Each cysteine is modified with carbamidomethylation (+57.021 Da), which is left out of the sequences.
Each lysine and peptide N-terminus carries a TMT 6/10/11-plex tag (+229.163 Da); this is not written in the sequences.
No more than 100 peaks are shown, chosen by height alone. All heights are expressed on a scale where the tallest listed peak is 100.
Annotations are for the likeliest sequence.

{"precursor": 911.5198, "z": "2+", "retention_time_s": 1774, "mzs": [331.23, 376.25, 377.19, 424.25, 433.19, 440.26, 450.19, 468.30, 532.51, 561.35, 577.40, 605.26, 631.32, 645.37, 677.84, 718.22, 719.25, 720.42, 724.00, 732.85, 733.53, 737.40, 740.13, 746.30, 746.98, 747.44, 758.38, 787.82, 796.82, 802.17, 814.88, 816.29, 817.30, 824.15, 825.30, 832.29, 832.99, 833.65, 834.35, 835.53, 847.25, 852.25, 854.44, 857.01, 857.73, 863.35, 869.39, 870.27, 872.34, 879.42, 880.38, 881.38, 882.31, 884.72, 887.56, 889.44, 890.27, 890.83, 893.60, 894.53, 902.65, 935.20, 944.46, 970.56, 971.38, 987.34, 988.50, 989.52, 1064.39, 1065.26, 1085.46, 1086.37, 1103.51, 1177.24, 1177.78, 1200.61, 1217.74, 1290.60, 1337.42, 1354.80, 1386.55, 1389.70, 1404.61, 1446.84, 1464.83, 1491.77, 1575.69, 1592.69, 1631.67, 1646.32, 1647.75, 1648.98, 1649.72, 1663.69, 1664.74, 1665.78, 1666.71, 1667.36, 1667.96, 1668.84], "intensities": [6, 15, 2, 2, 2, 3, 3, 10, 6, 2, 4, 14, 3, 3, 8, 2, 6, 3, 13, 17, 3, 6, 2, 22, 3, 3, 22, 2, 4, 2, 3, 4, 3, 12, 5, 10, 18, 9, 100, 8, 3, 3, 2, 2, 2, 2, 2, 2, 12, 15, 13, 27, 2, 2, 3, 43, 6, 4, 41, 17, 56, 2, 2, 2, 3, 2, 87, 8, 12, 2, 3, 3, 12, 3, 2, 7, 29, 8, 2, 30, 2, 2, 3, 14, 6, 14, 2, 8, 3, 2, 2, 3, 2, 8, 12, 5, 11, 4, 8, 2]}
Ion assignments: b5 = 834.35, y6 = 988.50, precursor-18(2+) = 902.65, y9 = 1354.80, y8 = 1217.74, y10(2+) = 746.30, y4 = 758.38, y1 = 376.25, b10 = 1446.84, y10 = 1491.77, b3 = 605.26, b10(2+) = 724.00, y7 = 1103.51, b7 = 1064.39, b2 = 468.30, y6 M+1 = 989.52, b9 = 1290.60, y9(2+) = 677.84, b5 M+1 = 835.53, y8-17 = 1200.61, y2 = 532.51, b4 = 719.25, b1 = 331.23, b5-18 = 816.29, a3 = 577.40, y5 = 887.56, b2-18 = 450.19, y3 = 645.37, b4 M+1 = 720.42, y7-18 = 1085.46, a2 = 440.26, y5-18 = 869.39, b7 M+1 = 1065.26, y6-18 = 970.56, y1 M+1 = 377.19
Sequences that fit: {"THHNDTELIRK": "99%"}
Modified residues: only the fixed ones | Chemical formula: C73[13C]8H134N22[15N]2O23 | Calculated mass: 1821.0263 Da | Precursor mass error: -0.7 ppm | Share of listed intensity explained: 57% | Protein match: GMP synthase [glutamine-hydrolyzing] (Gmps, Q3THK7) | Taxon: Mus musculus

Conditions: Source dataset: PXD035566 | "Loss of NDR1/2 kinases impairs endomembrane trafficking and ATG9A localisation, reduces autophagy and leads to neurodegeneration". The sample material stems from Mus musculus. The sample: strain: C57BL/6J background; material: hippocampus; time: postnatal day 20; extract: total proteome (phospho-enrichment flow-through), high-pH reversed-phase fraction; tmt mix: 5 control and 5 Ndr1/2 double knockout hippocampi; fraction: high-pH fraction 4. Enzyme: trypsin. Instrument used: Orbitrap Eclipse. Fragmentation used: CID. The fragment scans are low resolution (about ±0.5 m/z).